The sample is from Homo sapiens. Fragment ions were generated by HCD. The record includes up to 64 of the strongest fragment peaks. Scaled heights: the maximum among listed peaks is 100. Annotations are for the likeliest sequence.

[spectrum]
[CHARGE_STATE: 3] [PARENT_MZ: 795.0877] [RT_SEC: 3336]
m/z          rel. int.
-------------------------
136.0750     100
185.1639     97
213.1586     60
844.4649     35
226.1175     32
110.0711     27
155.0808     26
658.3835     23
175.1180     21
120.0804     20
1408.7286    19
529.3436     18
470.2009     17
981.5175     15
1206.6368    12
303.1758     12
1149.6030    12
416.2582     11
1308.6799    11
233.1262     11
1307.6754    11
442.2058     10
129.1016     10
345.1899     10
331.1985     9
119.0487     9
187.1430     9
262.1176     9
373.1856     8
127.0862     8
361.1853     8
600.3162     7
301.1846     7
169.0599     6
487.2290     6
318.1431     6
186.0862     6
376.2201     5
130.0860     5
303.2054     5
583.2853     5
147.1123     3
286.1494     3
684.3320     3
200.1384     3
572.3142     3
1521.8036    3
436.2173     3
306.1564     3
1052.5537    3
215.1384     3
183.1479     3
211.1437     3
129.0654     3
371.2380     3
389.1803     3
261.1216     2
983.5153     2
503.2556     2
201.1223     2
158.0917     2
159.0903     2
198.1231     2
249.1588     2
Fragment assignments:
175.1180: y1 +R
303.1758: y2 +Q
416.2582: y3 +L
529.3436: y4 +L
658.3835: y5 +E
844.4649: y6 +W
981.5175: y7 +H
1052.5537: y8 +A
1149.6030: y9 +P
1206.6368: y10 +G
1307.6754: y11 +T
1408.7286: y12 +T
1521.8036: y13 +L
213.1586: b2 +LV
376.2201: b3 +Y
158.0917: y1-NH3
286.1494: y2-NH3
185.1639: a2
127.0862: int. PG-CO
129.0654: int. GA
155.0808: int. PG
187.1430: int. LT-CO
215.1384: int. LT
226.1175: int. PGA
233.1262: int. YP-CO
261.1216: int. YP
262.1176: int. FN
306.1564: int. PAH
318.1431: int. YPG
373.1856: int. PGAF
389.1803: int. YPGA
487.2290: int. PGAFN
110.0711: imm(H)
120.0804: imm(F)
136.0750: imm(Y)
159.0903: imm(W)
1308.6799: y11+i
Possible identities:
1. LVYPGAFNLTTGPAHWELLQR, 0.99
PTMs: none
Calculated monoisotopic mass: 2382.2485 Da
Precursor mass error: -3.0 ppm
Explained intensity: 81%
Bond coverage: 15 of 20
Source protein: Omega-amidase NIT2 (NIT2, Q9NQR4)
Location: 173-193
Taxon: Homo sapiens
Measured neutral mass: 2382.241 Da